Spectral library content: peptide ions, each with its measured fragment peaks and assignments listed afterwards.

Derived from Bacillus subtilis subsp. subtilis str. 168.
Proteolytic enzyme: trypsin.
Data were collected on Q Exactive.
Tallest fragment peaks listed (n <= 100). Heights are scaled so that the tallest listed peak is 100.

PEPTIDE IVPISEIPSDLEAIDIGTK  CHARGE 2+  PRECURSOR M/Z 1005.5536
> 101.072 (3)
> 120.081 (9)
> 129.102 (3) y(1)-18
> 130.085 (4) y(1)-17
> 147.113 (6) y(1)
> 169.134 (8)
> 175.421 (2)
> 180.033 (2)
> 183.149 (51)
> 183.167 (2)
> 184.842 (2)
> 185.165 (11) a(2)
> 187.144 (4)
> 197.128 (3)
> 201.123 (4)
> 205.097 (2)
> 211.144 (36)
> 213.160 (10) b(2)
> 254.151 (3)
> 280.165 (4) internal-PIS-18
> 294.182 (6)
> 298.175 (17) internal-PIS
> 305.182 (5) y(3)
> 310.214 (5) b(3)
> 312.157 (4) internal-ISE-18
> 330.165 (8) internal-ISE
> 342.180 (3)
> 358.212 (3)
> 381.213 (2)
> 391.196 (2)
> 399.225 (2) internal-IDIG
> 409.207 (13)
> 415.235 (6)
> 418.265 (8) y(4)
> 427.219 (58) internal-PISE
> 434.770 (2)
> 494.299 (5)
> 512.308 (10)
> 526.280 (2)
> 533.289 (10) y(5)
> 540.305 (28) internal-PISEI
> 542.245 (3) internal-PSDLE
> 613.283 (2) internal-PSDLEA
> 621.362 (3) b(6)-18
> 630.322 (2)
> 639.374 (4) b(6)
> 646.387 (2) y(6)
> 653.391 (5)
> 717.406 (3) y(7)
> 726.376 (3)
> 841.393 (6)
> 857.460 (17)
> 954.465 (2)
> 955.474 (3)
> 1240.633 (4) y(12)-18
> 1258.654 (100) y(12)
> 1371.727 (5) y(13)
> 1496.645 (2)
> 1587.804 (7) y(15)
Confidence: confident, 99%